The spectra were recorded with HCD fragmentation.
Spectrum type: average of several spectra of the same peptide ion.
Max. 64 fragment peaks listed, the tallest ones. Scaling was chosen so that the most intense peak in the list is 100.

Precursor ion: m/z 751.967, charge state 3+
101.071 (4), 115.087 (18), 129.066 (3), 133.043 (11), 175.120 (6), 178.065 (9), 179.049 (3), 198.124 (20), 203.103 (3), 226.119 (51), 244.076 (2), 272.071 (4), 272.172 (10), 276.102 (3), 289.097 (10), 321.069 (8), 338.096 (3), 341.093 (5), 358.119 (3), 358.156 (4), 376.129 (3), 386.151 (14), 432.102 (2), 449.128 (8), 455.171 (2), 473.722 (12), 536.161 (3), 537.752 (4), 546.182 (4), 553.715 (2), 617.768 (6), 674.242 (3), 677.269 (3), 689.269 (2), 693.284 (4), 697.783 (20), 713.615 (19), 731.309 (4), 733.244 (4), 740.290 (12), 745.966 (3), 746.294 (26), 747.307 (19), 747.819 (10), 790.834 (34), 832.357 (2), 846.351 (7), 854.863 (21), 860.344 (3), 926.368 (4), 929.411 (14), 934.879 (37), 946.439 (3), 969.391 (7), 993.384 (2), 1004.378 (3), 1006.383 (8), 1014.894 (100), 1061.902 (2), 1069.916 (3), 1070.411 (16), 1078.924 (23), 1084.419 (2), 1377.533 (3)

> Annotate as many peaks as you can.
ion	m/z
y1 +R	175.120
y2 +P	272.172
y7	946.439
y7++	473.722
y8++ +Q	537.752
y9++ +C(cam)	617.768
y10++ +C(cam)	697.783
y12++ +SV	790.834
y13++ +Q	854.863
y14++ +C(cam)	934.879
y15++ +C(cam)	1014.894
y16++ +Q	1078.924
b2 +PQ	226.119
b3 +C(cam)	386.151
b4 +C(cam)	546.182
b5 +Q	674.242
b7 +SV	860.344
y5-NH3	731.309
y6-NH3	832.357
y7-NH3	929.411
y10-NH3	1377.533
y10-NH3++	689.269
y13-NH3++	846.351
y14-NH3++	926.368
y15-NH3++	1006.383
y16-H2O++	1069.916
y16-NH3++	1070.411
a2	198.124
a3	358.156
precursor-H2O+++	745.966
precursor-NH3+++	746.294
internal-QC(cam)	289.097
internal-C(cam)C(cam)	321.069
internal-C(cam)QS-H2O	358.119
internal-C(cam)QS	376.129
internal-QC(cam)C(cam)	449.128
internal-C(cam)C(cam)QS	536.161
imm. Q	101.071
imm. C(cam)	133.043

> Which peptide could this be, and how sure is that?
PQC(cam)C(cam)QSVC(cam)C(cam)QPTC(cam)C(cam)RPR
Chance of being right: 99%

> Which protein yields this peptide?
Keratin-associated protein 4-11 (KRTAP4-11, Q9BYQ6), residues 52 to 68.

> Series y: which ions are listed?
y1, y2, y7, y8, y9, y10, y12, y13, y14, y15 and y16.

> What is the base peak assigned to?
m/z: 1014.894 | Ion: y15++ | Description: the last 15 residues (CCQSVCCQPTCCRPR), charge 2+